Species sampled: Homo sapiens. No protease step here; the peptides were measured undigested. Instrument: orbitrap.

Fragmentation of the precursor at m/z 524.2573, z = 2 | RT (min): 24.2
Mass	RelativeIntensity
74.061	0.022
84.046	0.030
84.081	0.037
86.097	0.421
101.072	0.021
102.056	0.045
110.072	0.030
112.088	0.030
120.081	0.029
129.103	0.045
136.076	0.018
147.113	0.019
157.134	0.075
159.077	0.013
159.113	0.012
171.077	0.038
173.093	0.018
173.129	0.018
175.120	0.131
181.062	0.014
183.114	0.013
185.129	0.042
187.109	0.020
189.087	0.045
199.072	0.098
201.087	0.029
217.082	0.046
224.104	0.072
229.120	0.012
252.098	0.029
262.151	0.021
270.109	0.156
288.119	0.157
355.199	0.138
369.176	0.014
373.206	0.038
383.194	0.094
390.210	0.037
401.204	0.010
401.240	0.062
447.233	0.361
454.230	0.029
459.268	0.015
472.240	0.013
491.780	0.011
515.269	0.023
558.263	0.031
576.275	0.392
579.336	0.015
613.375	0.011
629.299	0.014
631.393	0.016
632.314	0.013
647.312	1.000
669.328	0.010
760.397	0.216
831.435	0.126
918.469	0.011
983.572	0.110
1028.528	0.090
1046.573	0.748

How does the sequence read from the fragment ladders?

The precursor ion at m/z 524.2573 carries charge 2+, so its neutral mass is 1046.500 Da.

y ladder from the C-terminus, baseline water + proton = 19.018:
y1 175.120: +156.102 = R
y2 262.151: +87.031 = S
y? 390.210: +128.059 = a gap, perhaps Q, or A + G
y? 447.233: +57.023 = G
y? 576.275: +129.042 = E
y? 647.312: +71.037 = A
y? 760.397: +113.085 = L/I
y? 831.435: +71.038 = A
y? 918.469: +87.034 = S
The gap from the last y ion to the whole peptide (MH+) is 129.04, which corresponds to E

b series | from N-terminus | start H+ (1.007):
b2 217.082: +216.075 = a gap, perhaps C + L/I, or D + T, or E + S
b3 288.119: +71.037 = A
b4 401.204: +113.085 = L/I
b5 472.240: +71.036 = A

Result: ESALAEG<gap 128.059>SR, incomplete where a mass is shown. Any L could be I.

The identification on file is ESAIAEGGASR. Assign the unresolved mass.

128.059 = GA (calculated 128.059)
Peptide mass: 1046.499 Da (calculated).

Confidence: almost certain, 99%
Peak labels: y7 647.312 | imm L/I 86.097 | y6 576.275 | y5 447.233 | y8 760.397 | b3 288.119 | b3-18 270.109 | y1 175.120 | y9 831.435 | b2-18 199.072 | b4-18 383.194 | int. AI-28 157.134 | b2 217.082 | a1 102.056 | a2 189.087 | int. AI 185.129 | a4 373.206 | y4 390.210 | y6-18 558.263 | imm R-17 112.088 | imm E-18 84.046 | b5-18 454.230 | int. AE 201.087 | y2 262.151 | int. AE-28 173.093 | y7-18 629.299 | b5 472.240 | int. SA 159.077 | y10 918.469 | b4 401.204